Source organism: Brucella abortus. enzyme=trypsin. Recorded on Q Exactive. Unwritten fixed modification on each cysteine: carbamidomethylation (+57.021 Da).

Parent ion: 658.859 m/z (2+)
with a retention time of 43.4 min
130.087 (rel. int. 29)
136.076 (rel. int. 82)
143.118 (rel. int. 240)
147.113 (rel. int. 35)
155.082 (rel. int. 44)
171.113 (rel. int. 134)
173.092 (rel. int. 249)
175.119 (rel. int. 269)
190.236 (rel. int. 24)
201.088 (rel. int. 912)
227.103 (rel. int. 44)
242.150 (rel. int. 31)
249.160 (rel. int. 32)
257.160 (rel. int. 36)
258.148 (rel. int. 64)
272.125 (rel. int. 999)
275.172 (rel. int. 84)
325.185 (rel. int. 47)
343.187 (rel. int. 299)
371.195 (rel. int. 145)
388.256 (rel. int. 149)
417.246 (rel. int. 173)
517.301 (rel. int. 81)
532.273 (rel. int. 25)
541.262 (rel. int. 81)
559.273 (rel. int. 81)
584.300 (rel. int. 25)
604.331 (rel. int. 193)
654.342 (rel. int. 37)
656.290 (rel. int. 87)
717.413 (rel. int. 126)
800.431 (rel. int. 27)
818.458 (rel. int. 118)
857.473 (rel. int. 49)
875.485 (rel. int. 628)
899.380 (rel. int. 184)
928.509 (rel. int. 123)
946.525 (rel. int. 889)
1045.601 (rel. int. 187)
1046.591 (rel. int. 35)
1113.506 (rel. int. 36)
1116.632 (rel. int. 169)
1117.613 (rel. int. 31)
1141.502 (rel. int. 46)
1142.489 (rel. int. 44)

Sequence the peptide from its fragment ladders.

From precursor m/z 658.859 and charge 2+, the neutral mass comes to 1315.703 Da.

The y series goes from the C-terminus, and its starting value is water plus a proton (19.018):
y1 147.113: +128.095 = K
y2 275.172: +128.059 = Q
y3 388.256: +113.084 = L/I
y4 517.301: +129.045 = E
y5 604.331: +87.030 = S
y6 717.413: +113.082 = L/I
y7 818.458: +101.045 = T
y8 875.485: +57.027 = G
y9 946.525: +71.040 = A
y10 1045.601: +99.076 = V
y11 1116.632: +71.031 = A
Last y ion to whole peptide (MH+): 200.08 = a gap that could be A + E

b fragments, read from the N-terminus, starting with one proton (1.007):
b2 201.088: +200.081 = a gap that could be A + E
b3 272.125: +71.037 = A
b4 371.195: +99.070 = V

Reading, N- to C-terminus: [200.081 Da]AVAGTLSELQK (unresolved stretches are given as masses). L stands for leucine or isoleucine, which have the same mass.

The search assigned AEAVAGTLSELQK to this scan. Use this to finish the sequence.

200.081 = AE (calculated 200.080)
Total: 1315.698 Da calculated, 1315.703 Da from the precursor.

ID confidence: high, 99%
Fragment matches: {"130.09": "y1-NH3", "143.12": "AV-CO internal", "147.11": "y1", "171.11": "AV internal", "173.09": "a2", "201.09": "b2", "242.15": "LQ internal", "257.16": "y2-H2O", "258.15": "y2-NH3", "272.13": "b3", "275.17": "y2", "371.20": "b4", "388.26": "y3", "517.30": "y4", "604.33": "y5", "717.41": "y6", "818.46": "y7", "857.47": "y8-H2O", "875.49": "y8", "928.51": "y9-H2O", "946.53": "y9", "1045.60": "y10", "1116.63": "y11"}